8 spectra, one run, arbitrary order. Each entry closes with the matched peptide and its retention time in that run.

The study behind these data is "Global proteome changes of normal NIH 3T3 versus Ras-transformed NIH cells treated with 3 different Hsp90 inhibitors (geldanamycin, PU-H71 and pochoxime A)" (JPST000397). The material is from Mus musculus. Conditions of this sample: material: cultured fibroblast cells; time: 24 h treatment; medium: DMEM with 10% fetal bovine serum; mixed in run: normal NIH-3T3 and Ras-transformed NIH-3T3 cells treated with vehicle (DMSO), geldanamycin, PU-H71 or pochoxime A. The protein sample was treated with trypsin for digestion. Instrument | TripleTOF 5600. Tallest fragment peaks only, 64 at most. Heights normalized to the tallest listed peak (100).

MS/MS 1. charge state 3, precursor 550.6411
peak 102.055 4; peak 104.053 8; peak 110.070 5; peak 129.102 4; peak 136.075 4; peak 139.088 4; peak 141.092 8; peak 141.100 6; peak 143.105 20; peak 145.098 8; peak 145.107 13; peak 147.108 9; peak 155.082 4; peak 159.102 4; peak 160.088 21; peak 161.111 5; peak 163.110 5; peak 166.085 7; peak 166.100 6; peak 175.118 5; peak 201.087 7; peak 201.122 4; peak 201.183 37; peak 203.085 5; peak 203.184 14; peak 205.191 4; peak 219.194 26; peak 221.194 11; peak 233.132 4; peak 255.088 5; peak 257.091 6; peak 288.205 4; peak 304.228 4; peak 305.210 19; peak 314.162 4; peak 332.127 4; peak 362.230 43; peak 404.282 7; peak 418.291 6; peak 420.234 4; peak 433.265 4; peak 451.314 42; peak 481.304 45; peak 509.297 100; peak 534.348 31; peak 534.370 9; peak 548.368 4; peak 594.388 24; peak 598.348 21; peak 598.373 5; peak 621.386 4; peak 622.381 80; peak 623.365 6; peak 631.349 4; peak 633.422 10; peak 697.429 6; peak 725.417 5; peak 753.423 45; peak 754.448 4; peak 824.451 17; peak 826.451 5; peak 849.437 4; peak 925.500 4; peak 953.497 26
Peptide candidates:
1. [+304.2054]-GFIMAEVM[+15.9949]K[+304.2054], 0.99
Fragment assignments: y1 = 451.314 | y2 = 598.348 | y4 = 826.451 | b1 = 362.230 | b2 = 509.297 | b3 = 622.381 | b4 = 753.423 | b5 = 824.451 | b6 = 953.497 | y2-CH4SO = 534.348 | y3-CH4SO = 633.422 | a2 = 481.304 | a3 = 594.388 | a6 = 925.500 | internal-AE = 201.087 | internal-MA = 203.085 | imm E = 102.055 | imm M = 104.053 | cleaved tag = 305.210
tR = 33.6 min

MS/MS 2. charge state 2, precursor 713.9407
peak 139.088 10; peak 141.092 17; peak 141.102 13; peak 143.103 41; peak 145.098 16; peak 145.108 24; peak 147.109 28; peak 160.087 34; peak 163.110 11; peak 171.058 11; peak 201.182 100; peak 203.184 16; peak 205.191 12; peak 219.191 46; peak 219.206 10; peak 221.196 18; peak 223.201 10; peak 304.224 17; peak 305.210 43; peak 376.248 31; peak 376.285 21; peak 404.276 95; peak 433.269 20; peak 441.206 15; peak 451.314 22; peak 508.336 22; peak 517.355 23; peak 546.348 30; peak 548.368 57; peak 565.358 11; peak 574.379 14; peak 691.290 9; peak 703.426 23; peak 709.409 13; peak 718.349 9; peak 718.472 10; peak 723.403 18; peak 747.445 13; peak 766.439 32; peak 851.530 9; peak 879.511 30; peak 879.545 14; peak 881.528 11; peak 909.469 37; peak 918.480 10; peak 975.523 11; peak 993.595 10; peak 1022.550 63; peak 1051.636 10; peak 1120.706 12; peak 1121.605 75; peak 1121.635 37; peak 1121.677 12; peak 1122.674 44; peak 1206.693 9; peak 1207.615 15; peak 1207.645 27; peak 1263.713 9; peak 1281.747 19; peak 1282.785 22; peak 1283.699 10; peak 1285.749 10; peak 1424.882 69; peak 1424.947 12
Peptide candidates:
1. [+304.2054]-AGLYGLPK[+304.2054], 0.99
Fragment assignments: y1 = 451.314 | y2 = 548.368 | y4 = 718.472 | y5 = 881.528 | y7 = 1051.636 | b1 = 376.248 | b2 = 433.269 | b3 = 546.348 | b4 = 709.409 | b5 = 766.439 | b6 = 879.511 | cleaved tag = 305.210
tR = 27.9 min

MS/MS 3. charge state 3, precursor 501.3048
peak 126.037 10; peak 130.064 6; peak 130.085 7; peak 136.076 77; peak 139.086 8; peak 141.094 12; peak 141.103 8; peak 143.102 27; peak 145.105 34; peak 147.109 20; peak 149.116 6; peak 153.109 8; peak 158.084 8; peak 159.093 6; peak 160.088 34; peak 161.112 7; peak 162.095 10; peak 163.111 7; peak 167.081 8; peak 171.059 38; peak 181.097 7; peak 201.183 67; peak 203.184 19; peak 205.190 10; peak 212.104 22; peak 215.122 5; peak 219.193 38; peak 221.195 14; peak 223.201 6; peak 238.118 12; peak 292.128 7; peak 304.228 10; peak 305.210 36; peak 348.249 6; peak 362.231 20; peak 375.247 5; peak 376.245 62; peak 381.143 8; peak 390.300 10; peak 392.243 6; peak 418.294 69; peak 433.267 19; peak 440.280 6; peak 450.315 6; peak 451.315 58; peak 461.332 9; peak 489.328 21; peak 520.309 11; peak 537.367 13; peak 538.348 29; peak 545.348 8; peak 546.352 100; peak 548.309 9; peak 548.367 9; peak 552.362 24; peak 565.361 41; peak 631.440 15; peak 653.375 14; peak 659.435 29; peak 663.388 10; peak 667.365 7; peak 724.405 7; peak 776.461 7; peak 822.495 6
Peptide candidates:
1. [+304.2054]-ALGIYQTK[+304.2054], 0.99
Fragment assignments: y1 = 451.315 | y2 = 552.362 | b1 = 376.245 | b2 = 489.328 | b3 = 546.352 | b4 = 659.435 | b5 = 822.495 | y3-NH3 = 663.388 | a1 = 348.249 | a2 = 461.332 | a4 = 631.440 | imm Y = 136.076 | cleaved tag = 305.210
tR = 25.3 min

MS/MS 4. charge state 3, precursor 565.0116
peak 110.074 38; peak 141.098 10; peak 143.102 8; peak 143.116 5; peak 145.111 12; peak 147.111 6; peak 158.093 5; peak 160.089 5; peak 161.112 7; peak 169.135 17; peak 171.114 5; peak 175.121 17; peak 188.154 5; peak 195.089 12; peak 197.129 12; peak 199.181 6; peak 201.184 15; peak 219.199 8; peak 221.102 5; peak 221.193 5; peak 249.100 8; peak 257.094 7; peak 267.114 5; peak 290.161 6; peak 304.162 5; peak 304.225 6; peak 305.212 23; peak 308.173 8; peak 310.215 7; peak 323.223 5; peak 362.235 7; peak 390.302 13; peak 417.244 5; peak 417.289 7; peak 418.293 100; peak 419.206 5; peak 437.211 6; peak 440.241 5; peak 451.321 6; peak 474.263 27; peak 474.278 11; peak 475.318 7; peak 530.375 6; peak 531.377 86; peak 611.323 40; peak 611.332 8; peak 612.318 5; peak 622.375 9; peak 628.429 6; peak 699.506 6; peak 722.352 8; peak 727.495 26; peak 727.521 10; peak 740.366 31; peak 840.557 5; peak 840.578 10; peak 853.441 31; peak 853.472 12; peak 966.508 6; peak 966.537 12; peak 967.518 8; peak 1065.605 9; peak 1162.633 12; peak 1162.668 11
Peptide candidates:
1. [+304.2054]-IIPVLLEHGLER, 0.99
Fragment assignments: y1 = 175.121 | y2 = 304.162 | y3 = 417.244 | y4 = 474.263 | y5 = 611.323 | y6 = 740.366 | y7 = 853.441 | y8 = 966.537 | y9 = 1065.605 | y10 = 1162.668 | b1 = 418.293 | b2 = 531.377 | b3 = 628.429 | b4 = 727.495 | b5 = 840.578 | y1-NH3 = 158.093 | y6-H2O = 722.352 | a1 = 390.302 | a4 = 699.506 | internal-GL-CO = 143.116 | internal-GL = 171.114 | internal-PV = 197.129 | internal-LEHG = 437.211 | imm H = 110.074 | cleaved tag = 305.212
tR = 46.2 min

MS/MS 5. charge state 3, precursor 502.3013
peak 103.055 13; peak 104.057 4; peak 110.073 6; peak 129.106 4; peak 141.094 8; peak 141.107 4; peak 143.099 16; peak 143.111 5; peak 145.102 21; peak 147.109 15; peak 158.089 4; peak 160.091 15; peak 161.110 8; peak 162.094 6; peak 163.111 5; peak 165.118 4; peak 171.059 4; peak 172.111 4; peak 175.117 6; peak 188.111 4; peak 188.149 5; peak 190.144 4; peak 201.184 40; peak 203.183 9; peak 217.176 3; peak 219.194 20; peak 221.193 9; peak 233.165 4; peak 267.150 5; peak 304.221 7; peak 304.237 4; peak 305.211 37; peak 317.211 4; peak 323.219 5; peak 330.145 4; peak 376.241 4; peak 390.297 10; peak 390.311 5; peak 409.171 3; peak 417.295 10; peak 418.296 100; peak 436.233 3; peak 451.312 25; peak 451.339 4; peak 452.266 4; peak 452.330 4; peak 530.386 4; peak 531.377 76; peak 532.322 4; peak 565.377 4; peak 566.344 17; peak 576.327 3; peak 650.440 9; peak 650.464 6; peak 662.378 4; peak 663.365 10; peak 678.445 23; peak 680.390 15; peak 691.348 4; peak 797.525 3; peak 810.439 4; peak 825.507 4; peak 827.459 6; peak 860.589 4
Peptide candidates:
1. [+304.2054]-ILFFNDK[+304.2054], 0.99
Fragment assignments: y1 = 451.312 | y2 = 566.344 | y3 = 680.390 | y4 = 827.459 | b1 = 418.296 | b2 = 531.377 | b3 = 678.445 | b4 = 825.507 | y3-H2O = 662.378 | y3-NH3 = 663.365 | y4-NH3 = 810.439 | a1 = 390.297 | a3 = 650.464 | cleaved tag = 305.211
tR = 40.4 min

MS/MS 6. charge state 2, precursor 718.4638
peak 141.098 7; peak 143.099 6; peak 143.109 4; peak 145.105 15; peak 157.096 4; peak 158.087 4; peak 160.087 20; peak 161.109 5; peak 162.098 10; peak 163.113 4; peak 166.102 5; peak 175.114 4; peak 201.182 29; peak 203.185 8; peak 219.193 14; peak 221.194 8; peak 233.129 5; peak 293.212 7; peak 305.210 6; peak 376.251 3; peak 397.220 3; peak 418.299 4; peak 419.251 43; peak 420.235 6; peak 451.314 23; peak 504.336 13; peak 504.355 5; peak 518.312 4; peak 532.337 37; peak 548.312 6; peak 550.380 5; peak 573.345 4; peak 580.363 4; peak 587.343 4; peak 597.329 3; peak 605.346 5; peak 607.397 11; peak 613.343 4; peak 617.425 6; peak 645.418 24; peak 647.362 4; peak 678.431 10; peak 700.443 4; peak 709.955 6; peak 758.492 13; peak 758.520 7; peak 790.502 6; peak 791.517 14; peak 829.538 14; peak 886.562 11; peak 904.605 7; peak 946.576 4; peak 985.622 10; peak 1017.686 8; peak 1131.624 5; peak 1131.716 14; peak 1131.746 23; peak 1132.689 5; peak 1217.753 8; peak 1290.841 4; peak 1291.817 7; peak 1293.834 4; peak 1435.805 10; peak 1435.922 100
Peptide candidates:
1. [+304.2054]-NLILAGVK[+304.2054], 0.90
Fragment assignments: y1 = 451.314 | y2 = 550.380 | y3 = 607.397 | y4 = 678.431 | y5 = 791.517 | y6 = 904.605 | y7 = 1017.686 | b1 = 419.251 | b2 = 532.337 | b3 = 645.418 | b4 = 758.492 | b5 = 829.538 | b6 = 886.562 | b7 = 985.622 | a2 = 504.336 | a3 = 617.425 | prec-NH3²⁺ = 709.955 | prec = 1435.922 | cleaved tag = 305.210
tR = 31.1 min

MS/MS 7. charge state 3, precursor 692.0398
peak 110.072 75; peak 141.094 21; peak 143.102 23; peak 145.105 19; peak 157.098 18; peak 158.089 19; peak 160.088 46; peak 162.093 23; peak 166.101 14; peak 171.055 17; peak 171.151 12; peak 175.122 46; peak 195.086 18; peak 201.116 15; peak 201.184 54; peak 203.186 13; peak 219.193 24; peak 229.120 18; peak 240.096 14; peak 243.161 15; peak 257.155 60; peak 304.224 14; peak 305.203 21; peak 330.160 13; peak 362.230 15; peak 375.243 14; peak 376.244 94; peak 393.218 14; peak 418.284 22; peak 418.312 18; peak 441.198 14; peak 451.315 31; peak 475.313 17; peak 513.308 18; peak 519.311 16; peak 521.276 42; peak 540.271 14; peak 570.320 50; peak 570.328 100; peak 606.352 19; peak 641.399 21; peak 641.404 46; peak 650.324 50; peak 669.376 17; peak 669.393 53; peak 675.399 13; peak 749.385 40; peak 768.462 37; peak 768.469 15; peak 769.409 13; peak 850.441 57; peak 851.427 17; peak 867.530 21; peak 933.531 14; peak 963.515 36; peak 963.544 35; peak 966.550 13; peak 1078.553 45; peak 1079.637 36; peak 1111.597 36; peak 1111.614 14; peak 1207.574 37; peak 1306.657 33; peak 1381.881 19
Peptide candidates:
1. [+304.2054]-AHGVVVEDITVEQAFR, 0.99
Fragment assignments: y1 = 175.122 | y3 = 393.218 | y4 = 521.276 | y5 = 650.324 | y6 = 749.385 | y7 = 850.441 | y8 = 963.515 | y9 = 1078.553 | y10 = 1207.574 | y11 = 1306.657 | b1 = 376.244 | b2 = 513.308 | b2²⁺ = 257.155 | b3 = 570.328 | b4 = 669.393 | b5 = 768.469 | b6 = 867.530 | b8 = 1111.597 | y1-NH3 = 158.089 | a4 = 641.399 | internal-GV = 157.098 | internal-HG = 195.086 | imm H = 110.072
tR = 34.6 min

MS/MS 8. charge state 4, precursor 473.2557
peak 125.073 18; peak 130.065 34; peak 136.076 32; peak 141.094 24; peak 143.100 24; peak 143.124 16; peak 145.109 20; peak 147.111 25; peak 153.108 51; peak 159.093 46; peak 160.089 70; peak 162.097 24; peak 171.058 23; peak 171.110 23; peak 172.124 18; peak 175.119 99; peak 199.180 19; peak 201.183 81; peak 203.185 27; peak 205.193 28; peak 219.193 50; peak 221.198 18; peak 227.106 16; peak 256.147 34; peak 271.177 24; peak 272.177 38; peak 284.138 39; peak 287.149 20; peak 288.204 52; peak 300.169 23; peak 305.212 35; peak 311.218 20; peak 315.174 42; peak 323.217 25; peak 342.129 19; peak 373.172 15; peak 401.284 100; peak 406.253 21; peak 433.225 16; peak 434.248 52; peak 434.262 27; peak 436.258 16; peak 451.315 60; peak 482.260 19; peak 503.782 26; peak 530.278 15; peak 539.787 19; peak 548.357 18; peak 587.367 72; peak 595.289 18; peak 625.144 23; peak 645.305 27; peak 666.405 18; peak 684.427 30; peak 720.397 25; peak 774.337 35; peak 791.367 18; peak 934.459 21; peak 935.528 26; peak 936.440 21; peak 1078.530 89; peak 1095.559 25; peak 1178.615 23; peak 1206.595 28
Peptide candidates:
1. [+304.2054]-EFRPEDQPWLLR, 0.99
Fragment assignments: y1 = 175.119 | y2 = 288.204 | y3 = 401.284 | y4 = 587.367 | y5 = 684.427 | b1 = 434.262 | b5²⁺ = 482.260 | b6 = 1078.530 | b6²⁺ = 539.787 | b7 = 1206.595 | y2-NH3 = 271.177 | b3-NH3 = 720.397 | b7-NH3²⁺ = 595.289 | a1 = 406.253 | a7 = 1178.615 | internal-PED = 342.129 | imm W = 159.093 | cleaved tag = 305.212
tR = 36.1 min